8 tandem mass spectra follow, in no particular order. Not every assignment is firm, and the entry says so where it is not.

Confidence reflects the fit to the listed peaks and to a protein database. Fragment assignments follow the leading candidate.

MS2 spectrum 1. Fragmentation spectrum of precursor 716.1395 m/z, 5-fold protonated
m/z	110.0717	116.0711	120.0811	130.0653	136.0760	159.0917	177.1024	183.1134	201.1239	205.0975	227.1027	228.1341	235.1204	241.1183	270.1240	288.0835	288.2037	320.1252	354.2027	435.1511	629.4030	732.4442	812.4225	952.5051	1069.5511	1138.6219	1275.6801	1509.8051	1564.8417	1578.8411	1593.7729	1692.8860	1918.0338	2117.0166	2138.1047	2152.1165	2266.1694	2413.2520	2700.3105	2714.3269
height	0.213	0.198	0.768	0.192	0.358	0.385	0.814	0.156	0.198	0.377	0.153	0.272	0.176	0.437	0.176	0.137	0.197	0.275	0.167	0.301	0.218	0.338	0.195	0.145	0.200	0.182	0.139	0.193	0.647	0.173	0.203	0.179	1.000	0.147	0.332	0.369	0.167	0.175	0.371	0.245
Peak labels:
a2 177.1024
imm F 120.0811
imm W 159.0917
b2 205.0975
y24 2700.3105
imm Y 136.0760
y6 732.4442
y18 2138.1047
b4 435.1511
b3 320.1252
imm H 110.0717
y18^2 1069.5511
y9 1138.6219
int PH 235.1204
y21 2413.2520
y20 2266.1694
y16^2 952.5051
y10 1275.6801
int GDD 288.0835
Leading candidate: GFDDIE(+14.02)WGDDFGAPHE(+14.02)TAIAEHYDKPVFITR
Estimated probability: 10%
Close rivals: GFDDIE(+14.02)WGDDFGAPHETAIAE(+14.02)HYDKPVFITR (10%); GFDDIEWGD(+14.02)DFGAPHE(+14.02)TAIAEHYDKPVFITR (5%); GFDDIEWGDD(+14.02)FGAPHE(+14.02)TAIAEHYDKPVFITR (5%)
The peaks do not settle the modification site.

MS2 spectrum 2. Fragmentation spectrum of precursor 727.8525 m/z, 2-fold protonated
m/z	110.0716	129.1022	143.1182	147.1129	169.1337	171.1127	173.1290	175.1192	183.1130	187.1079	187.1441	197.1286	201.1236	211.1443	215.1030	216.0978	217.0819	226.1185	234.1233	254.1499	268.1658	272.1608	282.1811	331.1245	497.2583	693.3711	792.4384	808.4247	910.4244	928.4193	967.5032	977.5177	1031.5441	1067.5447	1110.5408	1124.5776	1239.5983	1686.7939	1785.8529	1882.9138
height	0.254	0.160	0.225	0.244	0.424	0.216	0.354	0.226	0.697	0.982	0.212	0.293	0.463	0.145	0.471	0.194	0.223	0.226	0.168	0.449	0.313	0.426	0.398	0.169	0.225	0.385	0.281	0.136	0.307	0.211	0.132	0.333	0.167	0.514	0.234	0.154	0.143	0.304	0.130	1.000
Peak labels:
y6 693.3711
y9 977.5177
y7 792.4384
y1 175.1192
b2 216.0978
b3 331.1245
y10 1124.5776
y11 1239.5983
Leading candidate: SQN(+0.98)FGQVSNAFVR
Estimated probability: 75%
Close rivals: SQ(+0.98)NFGQVSNAFVR (10%)
The peaks do not settle the modification site.

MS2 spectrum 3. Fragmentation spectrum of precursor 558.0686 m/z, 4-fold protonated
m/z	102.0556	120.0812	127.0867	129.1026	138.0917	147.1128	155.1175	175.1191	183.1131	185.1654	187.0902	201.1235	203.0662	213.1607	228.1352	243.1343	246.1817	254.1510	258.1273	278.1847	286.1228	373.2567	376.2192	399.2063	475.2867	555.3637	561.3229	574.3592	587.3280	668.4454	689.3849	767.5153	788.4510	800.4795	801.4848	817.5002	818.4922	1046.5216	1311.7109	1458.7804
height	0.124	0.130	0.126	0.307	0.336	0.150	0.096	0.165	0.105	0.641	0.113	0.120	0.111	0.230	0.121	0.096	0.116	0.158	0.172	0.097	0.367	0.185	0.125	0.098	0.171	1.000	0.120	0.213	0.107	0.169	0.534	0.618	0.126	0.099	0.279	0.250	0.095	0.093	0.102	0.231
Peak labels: nothing assigned
Leading candidate: no peptide assigned

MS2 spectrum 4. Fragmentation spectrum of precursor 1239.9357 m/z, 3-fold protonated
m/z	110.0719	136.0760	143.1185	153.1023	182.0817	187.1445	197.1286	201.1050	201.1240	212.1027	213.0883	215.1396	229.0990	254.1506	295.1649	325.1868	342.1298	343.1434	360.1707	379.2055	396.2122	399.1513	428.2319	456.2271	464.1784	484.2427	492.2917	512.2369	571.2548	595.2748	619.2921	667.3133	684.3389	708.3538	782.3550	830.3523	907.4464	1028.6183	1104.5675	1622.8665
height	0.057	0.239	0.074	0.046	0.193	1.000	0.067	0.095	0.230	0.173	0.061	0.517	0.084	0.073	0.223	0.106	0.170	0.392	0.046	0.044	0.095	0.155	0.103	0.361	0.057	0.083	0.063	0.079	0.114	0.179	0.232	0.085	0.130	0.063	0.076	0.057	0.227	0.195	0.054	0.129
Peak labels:
int PMN 343.1434
int IPMN 456.2271
imm Y 136.0760
int PMNLY 619.2921
a2 201.1240
y8 907.4464
y2 295.1649
y1 182.0817
int PDE 342.1298
int PDEG 399.1513
b6 684.3389
b5 571.2548
int PNL 325.1868
y3 396.2122
b6-NH3 667.3133
int PDEGI 512.2369
int PMNLYY 782.3550
int IHIQ 492.2917
imm H 110.0719
int YGNE 464.1784
Leading candidate: DIPMNLYYGNENNMNPNLLVIHIQPDEGITLY
Estimated probability: 60%

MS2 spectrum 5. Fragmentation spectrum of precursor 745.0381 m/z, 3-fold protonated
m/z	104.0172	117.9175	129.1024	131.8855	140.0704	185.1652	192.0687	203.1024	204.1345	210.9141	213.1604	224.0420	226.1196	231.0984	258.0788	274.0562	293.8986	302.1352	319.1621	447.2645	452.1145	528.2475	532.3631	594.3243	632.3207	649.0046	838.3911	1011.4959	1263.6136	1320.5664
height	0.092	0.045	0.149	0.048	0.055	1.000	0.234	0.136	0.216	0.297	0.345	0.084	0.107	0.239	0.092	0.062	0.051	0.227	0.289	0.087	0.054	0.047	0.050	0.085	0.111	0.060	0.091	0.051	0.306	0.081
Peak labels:
a2 185.1652
b2 213.1604
y11 1263.6136
y3 319.1621
int TE 231.0984
y3-NH3 302.1352
y2 204.1345
y1-H2O 129.1024
int TE-CO 203.1024
y11^2 632.3207
int PQ 226.1196
y7 838.3911
y4 447.2645
y5 594.3243
Leading candidate: LVTEALDNNPQSIEDFKN(+0.98)GK
Estimated probability: 90%
Formula: C96H153N25O36; Matched intensity: 71%; Cleavages seen: 7 of 19

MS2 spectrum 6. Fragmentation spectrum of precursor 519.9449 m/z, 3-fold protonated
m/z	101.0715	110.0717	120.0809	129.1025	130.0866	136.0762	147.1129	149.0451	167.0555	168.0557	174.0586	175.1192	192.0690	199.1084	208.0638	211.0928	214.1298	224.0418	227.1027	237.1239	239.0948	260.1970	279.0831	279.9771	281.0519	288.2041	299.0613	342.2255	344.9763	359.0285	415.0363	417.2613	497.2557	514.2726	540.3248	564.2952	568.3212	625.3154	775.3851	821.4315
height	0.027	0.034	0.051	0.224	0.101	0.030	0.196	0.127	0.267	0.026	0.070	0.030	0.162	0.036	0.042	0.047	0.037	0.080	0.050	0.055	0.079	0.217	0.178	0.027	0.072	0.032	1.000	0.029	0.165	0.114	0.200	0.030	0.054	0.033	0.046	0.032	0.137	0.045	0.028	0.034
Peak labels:
y1-H2O 129.1025
y2 260.1970
y1 147.1129
b5 568.3212
y1-NH3 130.0866
a5 540.3248
b2 214.1298
b3 342.2255
imm Q 101.0715
Leading candidate: GRKPEPEM(+15.99)LQDLK via the M+1 peak
Estimated probability: 70%

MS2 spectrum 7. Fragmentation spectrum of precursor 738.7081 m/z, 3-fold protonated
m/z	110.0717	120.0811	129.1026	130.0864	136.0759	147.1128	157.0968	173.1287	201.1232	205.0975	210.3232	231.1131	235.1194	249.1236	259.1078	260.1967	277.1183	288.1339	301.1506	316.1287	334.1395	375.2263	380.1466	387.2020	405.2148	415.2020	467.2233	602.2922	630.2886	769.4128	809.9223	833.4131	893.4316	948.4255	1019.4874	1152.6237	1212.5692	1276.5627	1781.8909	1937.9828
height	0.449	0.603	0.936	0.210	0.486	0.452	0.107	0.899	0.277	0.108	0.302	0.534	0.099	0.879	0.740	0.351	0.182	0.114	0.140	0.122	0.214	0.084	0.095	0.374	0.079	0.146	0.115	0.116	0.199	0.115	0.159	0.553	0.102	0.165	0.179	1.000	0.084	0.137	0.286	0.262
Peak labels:
y10 1152.6237
y1-H2O 129.1026
a2 249.1236
b2-H2O 259.1078
imm F 120.0811
imm Y 136.0759
y1 147.1128
imm H 110.0717
y2 260.1967
y15 1781.8909
y17 1937.9828
b3 334.1395
y1-NH3 130.0864
b2 277.1183
y14^2 809.9223
b3-H2O 316.1287
int SELH 467.2233
int FG 205.0975
int GV 157.0968
int HP 235.1194
int YSE 380.1466
Leading candidate: EFGVYSELHPHTLTAE(+14.02)EIK
Estimated probability: 20%
Close rivals: EFGVYSELHPHTLTAEE(+14.02)IK (20%)
The peaks do not settle the modification site.

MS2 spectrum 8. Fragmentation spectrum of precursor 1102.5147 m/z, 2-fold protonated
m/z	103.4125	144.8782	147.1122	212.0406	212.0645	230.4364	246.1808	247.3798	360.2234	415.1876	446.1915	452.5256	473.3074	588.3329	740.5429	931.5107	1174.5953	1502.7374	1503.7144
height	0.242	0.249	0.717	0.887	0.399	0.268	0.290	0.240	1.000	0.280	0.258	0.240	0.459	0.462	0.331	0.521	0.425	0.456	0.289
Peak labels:
y3 360.2234
y1 147.1122
y8 931.5107
y5 588.3329
y4 473.3074
y13 1502.7374
y10 1174.5953
y2 246.1808
b4 415.1876
Leading candidate: LGEDSAEAEQDQSLE(+14.02)DINVK
Estimated probability: 35%

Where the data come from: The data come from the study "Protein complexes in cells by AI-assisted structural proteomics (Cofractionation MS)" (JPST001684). The biological source of the sample is Bacillus subtilis subsp. subtilis str. 168. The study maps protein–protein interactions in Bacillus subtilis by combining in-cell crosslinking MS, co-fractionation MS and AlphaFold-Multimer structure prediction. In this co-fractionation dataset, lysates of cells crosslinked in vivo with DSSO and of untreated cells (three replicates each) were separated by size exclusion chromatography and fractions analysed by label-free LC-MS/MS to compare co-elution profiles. Proteolysis was carried out with trypsin. Data acquired on Q Exactive.